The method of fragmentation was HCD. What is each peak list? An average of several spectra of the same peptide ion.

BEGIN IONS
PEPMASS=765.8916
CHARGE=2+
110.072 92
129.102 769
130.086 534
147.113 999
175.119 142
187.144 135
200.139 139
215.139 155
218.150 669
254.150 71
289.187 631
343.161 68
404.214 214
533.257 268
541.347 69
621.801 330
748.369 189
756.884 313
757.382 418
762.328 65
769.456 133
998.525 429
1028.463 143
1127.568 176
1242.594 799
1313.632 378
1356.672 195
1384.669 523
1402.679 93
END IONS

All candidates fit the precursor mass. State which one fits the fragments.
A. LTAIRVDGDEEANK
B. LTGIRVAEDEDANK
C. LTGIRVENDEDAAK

Candidate C.

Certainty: 0.99
Assigned peaks:
* 129.102 = y1-H2O
* 130.086 = y1-NH3
* 147.113 = y1
* 187.144 = a2
* 200.139 = y2-H2O
* 215.139 = b2
* 218.150 = y2
* 254.150 = b3-H2O
* 289.187 = y3
* 343.161 = internal VEN
* 404.214 = y4
* 533.257 = y5
* 541.347 = b5
* 621.801 = b11^2
* 756.884 = p-H2O^2
* 757.382 = p-NH3^2
* 762.328 = y7
* 769.456 = b7
* 998.525 = b9
* 1127.568 = b10
* 1242.594 = b11
* 1313.632 = b12
* 1356.672 = a13
* 1384.669 = b13